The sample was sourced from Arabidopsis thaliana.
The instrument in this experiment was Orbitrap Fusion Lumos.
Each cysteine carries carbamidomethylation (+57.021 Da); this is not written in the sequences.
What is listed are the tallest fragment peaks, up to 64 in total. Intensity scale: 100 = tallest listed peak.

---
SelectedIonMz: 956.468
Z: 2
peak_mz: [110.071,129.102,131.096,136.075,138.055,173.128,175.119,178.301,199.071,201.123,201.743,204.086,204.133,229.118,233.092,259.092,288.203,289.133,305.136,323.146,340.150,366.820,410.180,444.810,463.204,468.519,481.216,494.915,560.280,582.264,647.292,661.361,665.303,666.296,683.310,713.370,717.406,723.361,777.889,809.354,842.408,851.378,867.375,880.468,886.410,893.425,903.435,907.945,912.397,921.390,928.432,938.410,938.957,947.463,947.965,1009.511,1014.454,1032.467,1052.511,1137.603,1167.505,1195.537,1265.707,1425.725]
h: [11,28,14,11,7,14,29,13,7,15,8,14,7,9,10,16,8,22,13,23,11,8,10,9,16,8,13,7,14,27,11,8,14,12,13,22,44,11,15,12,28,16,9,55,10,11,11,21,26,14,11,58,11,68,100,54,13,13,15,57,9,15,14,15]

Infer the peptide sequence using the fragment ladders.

Charge 2+ and m/z 956.468 put the neutral mass of the precursor at 1910.921 Da.

y series from the C-terminal end, starting value H2O + H+ (19.018):
y1 175.119: +156.101 = R
y2 288.203: +113.084 = L/I
y? 717.406: +429.203 = unidentified residues
y? 880.468: +163.062 = Y
y? 1009.511: +129.043 = E
y? 1137.603: +128.092 = K
y? 1265.707: +128.104 = K
y? 1425.725: +160.018 = C(+57.02)
Whole peptide (MH+) minus the last y ion: 486.20 = unidentified residues

With a proton (1.007) as the starting point, the b ladder from the N-terminus reads:
b2 229.118: +228.111 = possibly D + L/I, or E + V, or M + P
b? 1032.467: +803.349 = unidentified residues
b? 1195.537: +163.070 = Y

Joining the ladders at b 229.118 and y 1425.725: 258.09 = perhaps E + E

That gives {228.111}{258.09}CKKEY{429.203}LR; these steps do not settle the rest. Leu and Ile weigh the same, so both are written L.

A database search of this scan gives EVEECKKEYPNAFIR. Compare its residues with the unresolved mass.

The gap of 228.111 is EV, calculated 228.111.
The gap of 258.09 is EE, calculated 258.085.
The gap of 429.203 is PNAF, calculated 429.201.
Calculated mass 1910.920 Da; observed 1910.921 Da.

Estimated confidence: 99%
Ion assignments:
175.119  y1
288.203  y2
717.406  y6
880.468  y7
1009.511  y8
1137.603  y9
1265.707  y10
1425.725  y11
713.370  y11(2+)
777.889  y12(2+)
842.408  y13(2+)
229.118  b2
1032.467  b8
1195.537  b9
340.150  b3-18
1014.454  b8-18
201.123  a2
947.463  parent-18(2+)
947.965  parent-17(2+)
259.092  int EE
289.133  int CK
136.075  Imm-Y